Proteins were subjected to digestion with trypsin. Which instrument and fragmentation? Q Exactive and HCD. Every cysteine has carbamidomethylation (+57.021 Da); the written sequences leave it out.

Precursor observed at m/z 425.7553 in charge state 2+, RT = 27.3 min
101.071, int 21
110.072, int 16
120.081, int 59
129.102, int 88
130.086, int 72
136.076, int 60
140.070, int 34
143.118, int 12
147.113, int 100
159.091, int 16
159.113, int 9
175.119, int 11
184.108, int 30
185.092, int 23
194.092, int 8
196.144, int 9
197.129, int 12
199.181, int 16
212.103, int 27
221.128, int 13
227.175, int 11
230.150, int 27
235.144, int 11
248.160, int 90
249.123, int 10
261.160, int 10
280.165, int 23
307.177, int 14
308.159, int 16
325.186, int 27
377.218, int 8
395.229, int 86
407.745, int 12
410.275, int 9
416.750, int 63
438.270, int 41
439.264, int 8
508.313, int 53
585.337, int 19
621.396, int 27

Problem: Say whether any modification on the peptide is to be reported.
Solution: No, none.

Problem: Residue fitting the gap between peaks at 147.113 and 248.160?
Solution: The peaks are 101.047 apart, matching threonine (T) with residue mass 101.048.

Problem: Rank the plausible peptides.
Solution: QTLLFTK, 99%

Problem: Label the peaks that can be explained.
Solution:
* 101.071 = a_1
* 120.081 = imm F
* 129.102 = y_1-H2O
* 130.086 = y_1-NH3
* 147.113 = y_1
* 199.181 = int LL-CO
* 212.103 = b_2-H2O
* 221.128 = int FT-CO
* 227.175 = int LL
* 230.150 = y_2-H2O
* 248.160 = y_2
* 249.123 = int FT
* 261.160 = int LF
* 325.186 = b_3-H2O
* 377.218 = y_3-H2O
* 395.229 = y_3
* 416.750 = precursor-H2O^2
* 438.270 = b_4-H2O
* 508.313 = y_4
* 585.337 = b_5-H2O
* 621.396 = y_5